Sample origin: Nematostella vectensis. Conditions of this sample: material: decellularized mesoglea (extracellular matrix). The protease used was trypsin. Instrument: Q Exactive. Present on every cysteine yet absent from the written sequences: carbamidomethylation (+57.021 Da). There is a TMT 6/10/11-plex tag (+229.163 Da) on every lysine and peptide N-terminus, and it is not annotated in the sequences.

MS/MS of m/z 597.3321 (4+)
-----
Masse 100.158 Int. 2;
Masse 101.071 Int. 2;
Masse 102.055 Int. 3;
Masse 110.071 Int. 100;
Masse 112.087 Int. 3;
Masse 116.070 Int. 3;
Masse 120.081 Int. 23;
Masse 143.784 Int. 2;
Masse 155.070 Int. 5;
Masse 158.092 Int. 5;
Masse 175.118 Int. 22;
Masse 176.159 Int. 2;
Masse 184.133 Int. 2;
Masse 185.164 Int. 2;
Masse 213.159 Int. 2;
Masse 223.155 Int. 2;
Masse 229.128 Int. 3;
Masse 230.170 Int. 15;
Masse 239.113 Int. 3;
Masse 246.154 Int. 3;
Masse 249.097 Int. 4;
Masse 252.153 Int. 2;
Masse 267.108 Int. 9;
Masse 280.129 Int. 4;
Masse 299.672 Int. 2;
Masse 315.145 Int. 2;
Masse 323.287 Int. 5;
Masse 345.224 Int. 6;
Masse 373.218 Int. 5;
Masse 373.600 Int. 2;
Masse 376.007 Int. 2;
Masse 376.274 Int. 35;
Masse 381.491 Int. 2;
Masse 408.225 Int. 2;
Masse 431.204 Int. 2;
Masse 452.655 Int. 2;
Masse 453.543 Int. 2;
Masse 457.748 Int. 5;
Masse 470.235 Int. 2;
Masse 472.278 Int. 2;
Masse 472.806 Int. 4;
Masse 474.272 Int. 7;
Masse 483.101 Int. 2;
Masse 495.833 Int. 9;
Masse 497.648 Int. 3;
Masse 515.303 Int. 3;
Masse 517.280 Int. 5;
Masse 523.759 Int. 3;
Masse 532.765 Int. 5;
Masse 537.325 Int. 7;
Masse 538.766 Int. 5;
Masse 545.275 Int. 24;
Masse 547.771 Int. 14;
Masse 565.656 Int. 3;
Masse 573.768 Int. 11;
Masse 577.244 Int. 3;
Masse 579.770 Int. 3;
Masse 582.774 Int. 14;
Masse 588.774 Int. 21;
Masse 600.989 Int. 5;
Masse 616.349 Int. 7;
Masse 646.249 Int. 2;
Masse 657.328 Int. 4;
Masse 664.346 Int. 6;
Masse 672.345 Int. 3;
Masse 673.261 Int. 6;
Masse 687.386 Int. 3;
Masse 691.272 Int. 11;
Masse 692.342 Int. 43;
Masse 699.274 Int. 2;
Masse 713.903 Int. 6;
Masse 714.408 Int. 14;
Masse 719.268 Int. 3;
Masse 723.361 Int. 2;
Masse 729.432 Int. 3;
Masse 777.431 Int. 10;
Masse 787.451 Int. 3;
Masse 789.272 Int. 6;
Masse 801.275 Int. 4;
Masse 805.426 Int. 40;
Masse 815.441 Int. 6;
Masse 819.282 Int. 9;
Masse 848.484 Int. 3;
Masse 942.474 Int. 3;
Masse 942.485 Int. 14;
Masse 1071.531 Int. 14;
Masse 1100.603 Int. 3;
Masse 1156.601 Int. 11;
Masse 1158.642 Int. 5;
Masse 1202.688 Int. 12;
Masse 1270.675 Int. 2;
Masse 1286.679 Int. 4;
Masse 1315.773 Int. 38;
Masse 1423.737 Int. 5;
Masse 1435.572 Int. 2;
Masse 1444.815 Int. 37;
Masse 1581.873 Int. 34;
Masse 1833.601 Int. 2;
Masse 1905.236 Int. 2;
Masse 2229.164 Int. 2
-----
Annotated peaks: 175.118 y1; 246.154 y2; 345.224 y3; 472.806 y6++; 537.325 y7++; 1202.688 y8; 1315.773 y9; 1444.815 y10; 1581.873 y11; 565.656 y12+++; 545.275 b3; 692.342 b4; 805.426 b5; 942.485 b6; 1071.531 b7; 657.328 b9++; 158.092 y1-NH3; 229.128 y2-NH3; 713.903 y10-H2O++; 517.280 a3; 664.346 a4; 777.431 a5; 239.113 int. HE-CO; 249.097 int. HE-H2O; 267.108 int. HE; 616.349 int. EEK; 729.432 int. LEEK; 102.055 imm E; 110.071 imm H; 112.087 imm R-NH3; 120.081 imm F; 230.170 whole tag
Peptide: EGEFLHELEEKLEVAR - near certain, 99%
Mods: only the fixed ones | Chemical formula: C101[13C]8H174N24[15N]2O33 | Explained intensity: 61% | Backbone bonds with an ion: 11 of 15 | Observed mass: 2385.299 Da